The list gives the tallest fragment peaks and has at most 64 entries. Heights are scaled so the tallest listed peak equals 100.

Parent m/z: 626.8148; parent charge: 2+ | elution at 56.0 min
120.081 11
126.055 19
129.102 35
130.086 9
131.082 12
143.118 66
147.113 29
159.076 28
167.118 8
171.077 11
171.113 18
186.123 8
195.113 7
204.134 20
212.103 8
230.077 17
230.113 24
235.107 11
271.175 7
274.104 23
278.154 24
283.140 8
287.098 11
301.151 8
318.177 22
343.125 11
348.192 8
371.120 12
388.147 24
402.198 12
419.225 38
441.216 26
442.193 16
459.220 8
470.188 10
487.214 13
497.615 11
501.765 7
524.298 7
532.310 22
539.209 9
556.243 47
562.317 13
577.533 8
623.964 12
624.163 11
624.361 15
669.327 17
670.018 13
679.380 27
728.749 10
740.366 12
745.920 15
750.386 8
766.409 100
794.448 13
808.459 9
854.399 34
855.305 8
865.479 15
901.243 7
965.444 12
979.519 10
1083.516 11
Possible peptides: {"TGDNVSFLTNGK": "99%"}
Molecular formula: C53H85N15O20
Matched intensity: 49%
Bonds covered: 10 of 11
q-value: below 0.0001
Measured neutral mass: 1251.615 Da
Assigned peaks:
120.081 11 immonium F
126.055 19 unknown
129.102 35 y1-H2O
130.086 9 y1-NH3
131.082 12 a2
143.118 66 unknown
147.113 29 y1
159.076 28 b2
167.118 8 unknown
171.077 11 unknown
171.113 18 unknown
186.123 8 y2-H2O
195.113 7 unknown
204.134 20 y2
212.103 8 unknown
230.077 17 internal-DN
230.113 24 unknown
235.107 11 internal-SF
271.175 7 unknown
274.104 23 b3
278.154 24 unknown
283.140 8 unknown
287.098 11 internal-GDN
301.151 8 y3-NH3
318.177 22 y3
343.125 11 unknown
348.192 8 internal-SFL
371.120 12 b4-NH3
388.147 24 b4
402.198 12 y4-NH3
419.225 38 y4
441.216 26 unknown
442.193 16 unknown
459.220 8 a5
470.188 10 b5-NH3
487.214 13 b5
497.615 11 unknown
501.765 7 unknown
524.298 7 unknown
532.310 22 y5
539.209 9 unknown
556.243 47 unknown
562.317 13 unknown
577.533 8 unknown
623.964 12 unknown
624.163 11 unknown
624.361 15 unknown
669.327 17 unknown
670.018 13 unknown
679.380 27 y6
728.749 10 unknown
740.366 12 unknown
745.920 15 unknown
750.386 8 unknown
766.409 100 y7
794.448 13 unknown
808.459 9 unknown
854.399 34 unknown
855.305 8 unknown
865.479 15 y8
901.243 7 unknown
965.444 12 unknown
979.519 10 y9
1083.516 11 unknown

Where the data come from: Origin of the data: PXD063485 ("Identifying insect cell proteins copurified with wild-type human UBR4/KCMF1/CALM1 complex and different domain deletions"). Sample species: Trichoplusia ni. Proteins were cut into peptides with trypsin. Instrument: Orbitrap Exploris 480 (fragmentation by HCD).